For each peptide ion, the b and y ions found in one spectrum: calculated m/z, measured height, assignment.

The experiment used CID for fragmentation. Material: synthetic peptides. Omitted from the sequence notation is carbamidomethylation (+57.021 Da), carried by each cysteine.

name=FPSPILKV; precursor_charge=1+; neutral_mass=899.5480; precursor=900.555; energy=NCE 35
m/z  Relative  ion
332.160  2  b3
359.265  6  y3
429.213  1  b4
472.349  1  y4
542.297  18  b5
569.402  51  y5
655.381  55  b6
656.434  23  y6
753.487  7  y7
783.476  100  b7

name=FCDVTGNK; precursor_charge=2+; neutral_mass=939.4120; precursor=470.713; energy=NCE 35
m/z  Relative  ion
147.113  1  y1
261.156  1  y2
308.106  32  b2
317.164  1  y6++
318.177  7  y3
397.179  7  y7++
419.225  16  y4
423.133  12  b3
518.293  11  y5
522.202  7  b4
623.249  4  b5
633.320  100  y6
680.271  1  b6
793.351  16  y7
794.314  6  b7

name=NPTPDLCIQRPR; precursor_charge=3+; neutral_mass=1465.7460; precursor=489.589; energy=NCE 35
m/z  Relative  ion
175.119  2  y1
212.103  16  b2
214.640  1  y3++
272.172  2  y2
278.669  2  y4++
313.151  7  b3
335.211  5  y5++
410.203  1  b4
415.227  30  y6++
428.273  1  y3
471.769  15  y7++
525.230  2  b5
529.282  4  y8++
556.331  2  y4
577.809  100  y9++
598.298  2  b10++
628.332  24  y10++
638.314  1  b6
646.824  2  b11++
669.415  2  y5
676.859  5  y11++
798.345  1  b7
911.429  1  b8
942.530  1  y7

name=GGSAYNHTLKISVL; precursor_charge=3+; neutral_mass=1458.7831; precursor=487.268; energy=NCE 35
m/z  Relative  ion
202.082  3  b3
231.170  2  y2
273.119  6  b4
280.194  1  y5++
318.202  2  y3
344.146  1  b7++
387.260  3  y7++
394.670  2  b8++
436.183  4  b5
451.212  9  b9++
455.790  4  y8++
512.811  19  y9++
515.259  2  b10++
550.226  1  b6
559.381  8  y5
571.801  2  b11++
594.343  93  y10++
615.317  8  b12++
629.861  53  y11++
664.852  100  b13++
672.465  8  y6
673.377  45  y12++
687.284  1  b7
773.513  5  y7
788.332  2  b8
901.416  3  b9
910.572  1  y8
1029.511  1  b10
1142.595  1  b11

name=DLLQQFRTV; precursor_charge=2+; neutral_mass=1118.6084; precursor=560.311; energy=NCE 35
m/z  Relative  ion
219.134  35  y2
229.118  26  b2
261.655  1  y4++
325.685  1  y5++
342.202  28  b3
375.235  64  y3
389.714  10  y6++
446.256  68  y7++
451.248  32  b7++
470.261  39  b4
501.772  100  b8++
502.798  10  y8++
522.303  97  y4
598.320  39  b5
650.362  100  y5
745.388  31  b6
778.421  88  y6
891.505  27  y7
901.489  80  b7
1002.537  6  b8
1004.589  1  y8